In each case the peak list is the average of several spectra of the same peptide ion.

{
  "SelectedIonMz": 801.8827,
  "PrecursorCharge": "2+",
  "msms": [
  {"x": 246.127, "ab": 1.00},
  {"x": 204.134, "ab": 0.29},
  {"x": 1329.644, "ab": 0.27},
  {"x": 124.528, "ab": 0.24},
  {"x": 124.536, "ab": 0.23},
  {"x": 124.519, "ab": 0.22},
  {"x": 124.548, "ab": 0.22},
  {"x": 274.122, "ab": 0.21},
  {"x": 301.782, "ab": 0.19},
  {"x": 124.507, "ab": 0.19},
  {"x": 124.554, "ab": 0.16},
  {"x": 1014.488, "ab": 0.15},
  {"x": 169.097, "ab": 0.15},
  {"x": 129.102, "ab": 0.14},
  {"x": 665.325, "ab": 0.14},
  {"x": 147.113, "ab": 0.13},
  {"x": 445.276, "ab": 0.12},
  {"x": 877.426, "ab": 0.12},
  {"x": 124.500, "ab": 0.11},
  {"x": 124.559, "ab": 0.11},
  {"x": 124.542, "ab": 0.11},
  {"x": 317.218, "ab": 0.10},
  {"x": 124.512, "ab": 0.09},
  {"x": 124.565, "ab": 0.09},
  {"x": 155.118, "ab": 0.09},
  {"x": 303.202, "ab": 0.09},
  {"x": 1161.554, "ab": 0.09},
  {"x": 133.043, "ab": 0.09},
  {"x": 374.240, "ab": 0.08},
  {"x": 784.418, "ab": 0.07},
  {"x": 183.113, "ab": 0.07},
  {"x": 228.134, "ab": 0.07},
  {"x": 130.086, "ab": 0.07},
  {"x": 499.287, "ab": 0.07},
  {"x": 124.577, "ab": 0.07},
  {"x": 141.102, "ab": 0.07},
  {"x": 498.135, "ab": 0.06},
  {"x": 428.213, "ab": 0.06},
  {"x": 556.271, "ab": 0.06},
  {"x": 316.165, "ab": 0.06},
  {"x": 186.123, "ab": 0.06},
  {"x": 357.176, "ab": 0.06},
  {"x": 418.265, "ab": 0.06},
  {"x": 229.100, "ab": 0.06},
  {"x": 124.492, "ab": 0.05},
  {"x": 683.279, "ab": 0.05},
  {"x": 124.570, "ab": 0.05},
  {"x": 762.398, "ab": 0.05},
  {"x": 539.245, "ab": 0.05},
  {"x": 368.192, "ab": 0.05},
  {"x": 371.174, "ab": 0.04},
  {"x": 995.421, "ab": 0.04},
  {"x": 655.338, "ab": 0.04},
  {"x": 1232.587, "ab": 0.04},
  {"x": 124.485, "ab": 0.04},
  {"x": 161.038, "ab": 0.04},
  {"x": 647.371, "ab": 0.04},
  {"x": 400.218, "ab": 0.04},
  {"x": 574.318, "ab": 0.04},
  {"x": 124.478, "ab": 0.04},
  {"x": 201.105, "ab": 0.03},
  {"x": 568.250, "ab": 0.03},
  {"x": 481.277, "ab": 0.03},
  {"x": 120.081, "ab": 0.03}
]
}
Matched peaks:
  147.113 y1 +K
  204.134 y2 +G
  317.218 y3 +L
  418.265 y4 +T
  647.371 y6 +QT
  762.398 y7 +D
  877.426 y8 +D
  1014.488 y9 +H
  1161.554 y10 +F
  1232.587 y11 +A
  1329.644 y12 +P
  665.325 y12^2+
  274.122 b2 +C[Carbamidomethyl]L
  371.174 b3 +P
  129.102 y1-H2O
  130.086 y1-NH3
  186.123 y2-H2O
  133.043 a1
  246.127 a2
  141.102 internal PA-CO
  169.097 internal PA
  316.165 internal PAF
  568.250 internal PAFHD
  683.279 internal PAFHDD
  120.081 F immonium
ID: C[Carbamidomethyl]LPAFHDDQTTLGK [99%]
Theoretical neutral mass: 1601.7508 Da
Intensity explained: 50%
Bond coverage: 11 of 13

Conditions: Sample from Escherichia coli. The peptide ions were fragmented by HCD.